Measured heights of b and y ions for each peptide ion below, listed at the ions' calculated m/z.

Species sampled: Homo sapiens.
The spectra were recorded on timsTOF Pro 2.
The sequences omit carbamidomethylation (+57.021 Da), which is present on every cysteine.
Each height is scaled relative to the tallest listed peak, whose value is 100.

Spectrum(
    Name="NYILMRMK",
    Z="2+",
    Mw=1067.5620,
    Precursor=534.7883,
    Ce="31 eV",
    mz=[278.11, 278.15, 391.20, 434.25, 504.28, 565.29, 678.38, 791.42, 791.46, 922.46, 954.53],
    intensity=[18, 11, 29, 16, 11, 29, 100, 7, 76, 9, 9],
    ann=["b2", "y2", "b3", "y3", "b4", "y4", "y5", "b6", "y6", "b7", "y7"]
)

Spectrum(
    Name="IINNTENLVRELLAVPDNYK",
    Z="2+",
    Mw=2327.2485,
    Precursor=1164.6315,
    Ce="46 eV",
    mz=[424.22, 636.30, 735.37, 806.40, 1167.65, 1692.96],
    intensity=[60, 29, 29, 75, 100, 34],
    ann=["y3", "y5", "y6", "y7", "b10", "b15"]
)

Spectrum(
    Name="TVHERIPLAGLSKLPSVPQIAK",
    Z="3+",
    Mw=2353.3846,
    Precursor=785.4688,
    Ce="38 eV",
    mz=[230.15, 328.21, 331.23, 473.78, 476.79, 537.81, 556.35, 594.35, 623.33, 637.86, 701.91, 758.45, 839.50, 900.03, 946.55, 952.58, 1017.58, 1104.65, 1167.71, 1187.69, 1402.82],
    intensity=[77, 15, 47, 90, 87, 83, 51, 51, 76, 63, 76, 93, 100, 66, 46, 29, 38, 42, 50, 26, 6],
    ann=["y4^2", "y6^2", "y3", "b8^2", "y9^2", "b10^2", "y5", "b11^2", "b5", "b12^2", "b13^2", "b14^2", "y8", "b17^2", "b8", "y9", "b9", "b21^2", "y11", "b11", "b13"]
)

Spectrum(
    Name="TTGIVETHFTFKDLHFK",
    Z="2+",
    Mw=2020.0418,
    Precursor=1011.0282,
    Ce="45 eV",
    mz=[294.18, 373.21, 472.28, 544.32, 659.35, 702.37, 787.45, 934.51, 986.49, 1182.63, 1319.69, 1362.71, 1420.74],
    intensity=[100, 91, 39, 54, 36, 55, 26, 47, 56, 23, 44, 36, 38],
    ann=["y2", "b4", "b5", "y4", "y5", "b7", "y6", "y7", "b9", "y9", "y10", "b12", "y11"]
)

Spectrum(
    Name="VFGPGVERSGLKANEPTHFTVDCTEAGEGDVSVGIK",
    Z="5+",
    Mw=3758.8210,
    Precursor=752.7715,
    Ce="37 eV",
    mz=[247.14, 304.17, 317.22, 416.29, 503.32, 557.31, 602.39, 614.35, 649.86, 686.35, 717.41, 771.41, 774.44, 842.45, 903.48, 929.48, 960.50, 1012.52, 1031.54, 1099.59, 1112.58, 1160.58, 1170.09, 1231.56, 1261.63, 1579.73],
    intensity=[51, 58, 57, 39, 46, 30, 56, 23, 57, 33, 35, 49, 62, 43, 64, 30, 100, 50, 64, 20, 52, 12, 43, 15, 57, 57],
    ann=["b2", "b3", "y3", "y4", "y5", "b6", "y6", "b12^2", "b13^2", "b7", "y7", "b15^2", "y8", "b8", "y9", "b9", "y10", "b19^2", "y11", "b11", "b21^2", "y12", "b22^2", "y23^2", "y13", "b30^2"]
)

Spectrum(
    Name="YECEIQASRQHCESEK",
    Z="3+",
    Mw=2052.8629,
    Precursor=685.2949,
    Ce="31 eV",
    mz=[580.76, 652.26, 680.31, 695.27, 736.85, 801.37, 881.39, 954.39],
    intensity=[7, 40, 100, 63, 39, 60, 62, 59],
    ann=["y9^2", "y5", "y11^2", "b5", "y12^2", "y13^2", "y14^2", "b15^2"]
)

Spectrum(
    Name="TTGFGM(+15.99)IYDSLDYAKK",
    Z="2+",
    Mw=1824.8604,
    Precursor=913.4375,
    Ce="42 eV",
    mz=[407.19, 464.21, 509.31, 611.25, 624.34, 724.33, 824.45, 887.40, 939.48, 1002.42, 1102.54, 1215.63, 1317.57, 1551.67, 1566.75, 1623.77],
    intensity=[46, 36, 100, 43, 67, 66, 34, 39, 33, 16, 50, 42, 24, 34, 28, 51],
    ann=["b4", "b5", "y4", "b6", "y5", "b7", "y7", "b8", "y8", "b9", "y9", "y10", "b12", "b14", "y13", "y14"]
)

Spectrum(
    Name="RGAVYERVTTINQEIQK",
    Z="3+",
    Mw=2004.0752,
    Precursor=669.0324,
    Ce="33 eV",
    mz=[275.17, 384.24, 388.26, 517.30, 547.30, 567.31, 623.85, 680.87, 744.90, 809.42, 865.96, 929.99],
    intensity=[43, 51, 19, 14, 31, 47, 100, 32, 42, 49, 100, 28],
    ann=["y2", "b4", "y3", "y4", "b5", "b10^2", "b11^2", "b12^2", "b13^2", "b14^2", "b15^2", "b16^2"]
)

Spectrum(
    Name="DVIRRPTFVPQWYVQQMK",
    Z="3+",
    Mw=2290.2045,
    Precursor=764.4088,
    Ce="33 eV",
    mz=[278.15, 320.70, 484.29, 633.34, 655.37, 748.41, 796.40, 826.42, 829.94, 879.48, 943.51, 1007.54, 1073.06, 1207.59],
    intensity=[43, 100, 38, 20, 46, 40, 22, 36, 48, 45, 40, 32, 69, 33],
    ann=["y2", "b5^2", "b4", "y5", "b11^2", "b12^2", "y6", "y13^2", "b13^2", "b14^2", "b15^2", "b16^2", "b17^2", "y9"]
)

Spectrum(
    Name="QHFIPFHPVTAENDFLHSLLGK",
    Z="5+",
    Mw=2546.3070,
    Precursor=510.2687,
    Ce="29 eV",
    mz=[266.12, 317.22, 327.70, 413.19, 457.78, 515.29, 517.33, 526.28, 654.39, 722.88, 767.48, 770.40, 907.46],
    intensity=[87, 68, 100, 88, 96, 99, 53, 80, 52, 90, 63, 40, 48],
    ann=["b2", "y3", "y6^2", "b3", "y8^2", "y9^2", "y5", "b4", "y6", "y13^2", "y7", "b6", "b7"]
)